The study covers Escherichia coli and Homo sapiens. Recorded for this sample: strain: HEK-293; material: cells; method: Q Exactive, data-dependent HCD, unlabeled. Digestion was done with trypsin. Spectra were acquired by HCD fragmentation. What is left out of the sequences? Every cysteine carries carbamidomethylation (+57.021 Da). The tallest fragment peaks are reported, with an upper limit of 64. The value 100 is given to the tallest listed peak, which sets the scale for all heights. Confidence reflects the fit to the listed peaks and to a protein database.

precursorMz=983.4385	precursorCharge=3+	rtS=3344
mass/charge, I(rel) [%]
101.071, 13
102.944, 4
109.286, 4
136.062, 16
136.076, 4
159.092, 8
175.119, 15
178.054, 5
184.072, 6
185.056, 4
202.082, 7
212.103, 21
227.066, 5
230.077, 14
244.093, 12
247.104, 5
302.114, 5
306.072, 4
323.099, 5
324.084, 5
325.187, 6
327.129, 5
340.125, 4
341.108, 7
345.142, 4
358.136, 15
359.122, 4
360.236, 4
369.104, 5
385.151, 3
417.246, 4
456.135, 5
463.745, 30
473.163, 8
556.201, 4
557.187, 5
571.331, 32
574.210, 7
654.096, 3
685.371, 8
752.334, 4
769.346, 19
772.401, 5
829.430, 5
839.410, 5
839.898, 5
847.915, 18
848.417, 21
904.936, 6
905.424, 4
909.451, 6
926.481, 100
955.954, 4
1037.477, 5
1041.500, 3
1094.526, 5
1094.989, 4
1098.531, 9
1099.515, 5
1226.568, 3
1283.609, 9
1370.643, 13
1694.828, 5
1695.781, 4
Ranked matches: not identified
Observed mass: 2947.294 Da